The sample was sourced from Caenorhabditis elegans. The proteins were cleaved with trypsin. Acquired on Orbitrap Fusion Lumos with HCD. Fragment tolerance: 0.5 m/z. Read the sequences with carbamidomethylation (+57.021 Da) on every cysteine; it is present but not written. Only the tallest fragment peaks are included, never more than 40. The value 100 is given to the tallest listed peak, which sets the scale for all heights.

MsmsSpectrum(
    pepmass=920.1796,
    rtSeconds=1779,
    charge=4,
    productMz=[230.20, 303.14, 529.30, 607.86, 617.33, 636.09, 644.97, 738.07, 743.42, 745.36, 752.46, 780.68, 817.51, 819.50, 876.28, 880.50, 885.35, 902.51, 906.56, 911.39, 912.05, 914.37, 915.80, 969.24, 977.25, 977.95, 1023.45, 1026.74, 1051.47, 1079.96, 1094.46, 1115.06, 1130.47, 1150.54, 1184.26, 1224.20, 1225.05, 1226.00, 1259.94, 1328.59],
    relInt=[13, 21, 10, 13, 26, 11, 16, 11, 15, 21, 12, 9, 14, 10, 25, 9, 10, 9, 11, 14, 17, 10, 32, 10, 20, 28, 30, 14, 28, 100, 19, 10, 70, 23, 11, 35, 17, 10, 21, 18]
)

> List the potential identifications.
  QTSGWKEGASQAGMTGFGAFRNNTVAFMQAQDQR [0.99]

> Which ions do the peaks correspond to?
230.20 = b2+, 303.14 = y2+, 529.30 = y4-NH3+, 617.33 = y5+, 644.97 = b13++, 745.36 = y6+, 817.51 = b7+, 876.28 = y7+, 912.05 = y25+++, 915.80 = p-H2O++++, 977.95 = y17++, 1023.45 = y8+, 1051.47 = y18++, 1079.96 = y19++, 1094.46 = y9+, 1130.47 = y20++, 1150.54 = y32+++, 1224.20 = y22++, 1259.94 = y23++, 1328.59 = b26++

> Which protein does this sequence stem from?
Calponin-like protein OV9M (clik-1, Q23050), residues 287 to 320.

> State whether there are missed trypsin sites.
2, after K6 and R21.

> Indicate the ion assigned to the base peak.
m/z 1079.96, ion y19++, the last 19 residues (GFGAFRNNTVAFMQAQDQR), charge 2+.

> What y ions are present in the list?
y2, y5, y6, y7, y8, y9, y17, y18, y19, y20, y22, y23, y25 and y32.